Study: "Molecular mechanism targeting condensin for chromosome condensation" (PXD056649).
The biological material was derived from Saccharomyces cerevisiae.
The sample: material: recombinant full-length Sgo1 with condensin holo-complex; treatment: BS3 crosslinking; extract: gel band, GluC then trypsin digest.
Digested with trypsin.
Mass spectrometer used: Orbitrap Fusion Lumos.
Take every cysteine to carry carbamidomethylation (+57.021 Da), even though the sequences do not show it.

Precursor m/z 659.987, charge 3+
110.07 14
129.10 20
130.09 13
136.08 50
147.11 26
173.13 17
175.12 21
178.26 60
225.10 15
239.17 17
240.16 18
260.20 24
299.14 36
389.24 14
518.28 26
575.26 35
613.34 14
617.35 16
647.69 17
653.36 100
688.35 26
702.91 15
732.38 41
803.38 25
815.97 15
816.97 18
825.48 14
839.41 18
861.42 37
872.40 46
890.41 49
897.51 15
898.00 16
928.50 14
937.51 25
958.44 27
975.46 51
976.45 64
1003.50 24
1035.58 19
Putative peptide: KTSEEIDSLNEDVEEIK
Probability: 0.99
Chemical formula: C82H136N20O36 | Monoisotopic mass: 1976.9426 Da | Share of listed intensity explained: 45% | Bonds covered: 12 of 16 | Observed mass: 1976.939 Da
Explained peaks: y1 = 147.11, y2 = 260.20, y3 = 389.24, y4 = 518.28, y5 = 617.35, y6 = 732.38, y7 = 861.42, y8 = 975.46, b5 = 575.26, b6 = 688.35, b7 = 803.38, b8 = 890.41, b9 = 1003.50, y1-H2O = 129.10, y1-NH3 = 130.09, y8-NH3 = 958.44, b8-H2O = 872.40